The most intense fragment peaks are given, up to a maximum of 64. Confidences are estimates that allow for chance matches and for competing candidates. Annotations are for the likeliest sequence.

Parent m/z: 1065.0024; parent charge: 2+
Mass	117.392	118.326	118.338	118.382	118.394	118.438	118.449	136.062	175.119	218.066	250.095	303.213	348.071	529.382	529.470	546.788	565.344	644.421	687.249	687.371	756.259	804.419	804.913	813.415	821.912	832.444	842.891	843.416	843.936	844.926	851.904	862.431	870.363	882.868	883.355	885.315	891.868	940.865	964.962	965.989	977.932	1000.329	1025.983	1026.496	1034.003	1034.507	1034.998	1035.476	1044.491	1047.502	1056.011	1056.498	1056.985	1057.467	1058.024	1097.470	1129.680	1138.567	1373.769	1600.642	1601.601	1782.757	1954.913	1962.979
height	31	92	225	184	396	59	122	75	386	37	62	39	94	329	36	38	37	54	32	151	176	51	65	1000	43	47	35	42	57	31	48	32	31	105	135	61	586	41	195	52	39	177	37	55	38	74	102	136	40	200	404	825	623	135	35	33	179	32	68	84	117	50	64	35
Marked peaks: y(1) +R (175.12), y(2) +K (303.21), y(4) +II (529.38), y(5) +D (644.42), y(9) (1129.68), y(9)^2 (565.34), y(11)^2 +ED (687.37), y(13)^2 +HD (813.42), y(16)^2 +MGD (964.96), b(7) (756.26), b(8) +E (885.32), b(9) +D (1000.33), b(14) (1600.64), b(17) +IIK (1954.91), b(17)^2 (977.93), y(13)-H2O^2 (804.42), y(13)-NH3^2 (804.91), y(14)-NH3^2 (862.43), prec-H2O^2 (1056.01), prec-NH3^2 (1056.50)
Hits:
1. AEMGDHDEDISREDIIKR | 99%
PTMs: none; Elemental formula: C86H141N27O34S; Precursor mass error: +2.2 ppm; Explained intensity: 49%; Backbone bonds with an ion: 9 of 17; Organism: Cellulophaga lytica; Precursor neutral mass: 2127.990 Da; Stretches of unproven order: A1-E2, M3-D5, H6-D7, I10-E13

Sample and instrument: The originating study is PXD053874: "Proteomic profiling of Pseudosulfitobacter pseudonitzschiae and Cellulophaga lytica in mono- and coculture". Species listed for the study: Cellulophaga lytica and Pseudosulfitobacter pseudonitzschiae. Protease: trypsin. Fragmentation was carried out by HCD, with Orbitrap Exploris 480 as the instrument.